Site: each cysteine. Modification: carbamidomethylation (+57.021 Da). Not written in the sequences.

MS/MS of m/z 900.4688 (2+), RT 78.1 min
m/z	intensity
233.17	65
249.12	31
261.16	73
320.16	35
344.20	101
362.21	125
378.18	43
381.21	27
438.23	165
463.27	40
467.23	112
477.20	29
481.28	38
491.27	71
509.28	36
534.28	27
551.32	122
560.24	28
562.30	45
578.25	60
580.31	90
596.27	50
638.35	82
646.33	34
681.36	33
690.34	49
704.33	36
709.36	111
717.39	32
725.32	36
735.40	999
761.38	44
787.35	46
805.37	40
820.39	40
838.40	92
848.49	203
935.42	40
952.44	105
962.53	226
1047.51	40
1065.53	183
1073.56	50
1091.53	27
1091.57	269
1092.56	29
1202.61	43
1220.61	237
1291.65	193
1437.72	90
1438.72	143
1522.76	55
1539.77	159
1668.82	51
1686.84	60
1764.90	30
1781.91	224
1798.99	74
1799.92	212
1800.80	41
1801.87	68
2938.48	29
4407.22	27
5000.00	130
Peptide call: IFTFAEENLPSLGYAK
Chance of being right: 99%
Molecular formula: C85H126N18O25
Calculated monoisotopic mass: 1798.9142 Da
Error: +4.9 ppm
Matched intensity: 79%
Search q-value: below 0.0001
Measured neutral mass: 1798.923 Da
Order not shown by the fragments: Y14-K16
Interpreted peaks: 233.17 a2, 249.12 FT internal, 261.16 b2, 320.16 TFA internal, 344.20 b3-H2O, 362.21 b3, 381.21 y3, 438.23 y4, 467.23 FTFA internal, 481.28 a4, 491.27 b4-H2O, 509.28 b4, 551.32 y5, 562.30 b5-H2O, 580.31 b5, 638.35 y6, 646.33 y12²⁺, 681.36 a6, 709.36 b6, 717.39 y7-H2O, 735.40 y7, 761.38 y14-H2O²⁺, 820.39 b7-H2O, 838.40 b7, 848.49 y8, 935.42 b8-NH3, 952.44 b8, 962.53 y9, 1047.51 b9-H2O, 1065.53 b9, 1073.56 y10-H2O, 1091.57 y10, 1202.61 y11-H2O, 1220.61 y11, 1291.65 y12, 1438.72 y13, 1539.77 y14, 1668.82 y15-H2O, 1686.84 y15, 1799.92 prec

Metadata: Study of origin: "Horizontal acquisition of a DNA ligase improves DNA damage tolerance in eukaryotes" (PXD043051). This sample is of Adineta vaga origin. The sample: material: whole animal soluble protein extract. The peptides come from proteins digested with trypsin. Acquired on timsTOF Pro.